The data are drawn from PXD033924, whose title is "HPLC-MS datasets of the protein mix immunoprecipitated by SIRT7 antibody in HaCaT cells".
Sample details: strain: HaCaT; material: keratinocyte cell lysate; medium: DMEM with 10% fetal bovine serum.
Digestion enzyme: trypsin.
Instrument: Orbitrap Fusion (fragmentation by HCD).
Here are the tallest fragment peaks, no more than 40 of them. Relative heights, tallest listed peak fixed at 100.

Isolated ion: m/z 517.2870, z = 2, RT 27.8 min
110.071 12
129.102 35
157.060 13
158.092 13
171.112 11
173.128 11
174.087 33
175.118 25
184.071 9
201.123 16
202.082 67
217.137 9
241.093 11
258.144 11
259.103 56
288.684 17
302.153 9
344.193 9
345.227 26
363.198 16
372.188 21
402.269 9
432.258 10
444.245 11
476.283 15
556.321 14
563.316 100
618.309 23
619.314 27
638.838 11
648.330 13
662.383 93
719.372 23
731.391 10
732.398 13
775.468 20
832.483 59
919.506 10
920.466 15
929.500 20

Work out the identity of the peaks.
175.118 (y1), 363.198 (y3), 476.283 (y4), 563.316 (y5), 662.383 (y6), 775.468 (y7), 832.483 (y8), 202.082 (b2), 259.103 (b3), 372.188 (b4), 158.092 (y1-17), 184.071 (b2-18), 241.093 (b3-18), 174.087 (a2), 344.193 (a4), 173.128 (internal SI-28), 201.123 (internal SI), 258.144 (internal SGL)

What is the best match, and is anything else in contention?
NSGLVSITSR
Assignment confidence: high, 99%
Could also be: n/a
Likely also present: LGMISSPEAK (2+, m/z 516.77): 171.112 (b2), 302.153 (b3), 444.245 (y4), 618.309 (y6), 731.391 (y7)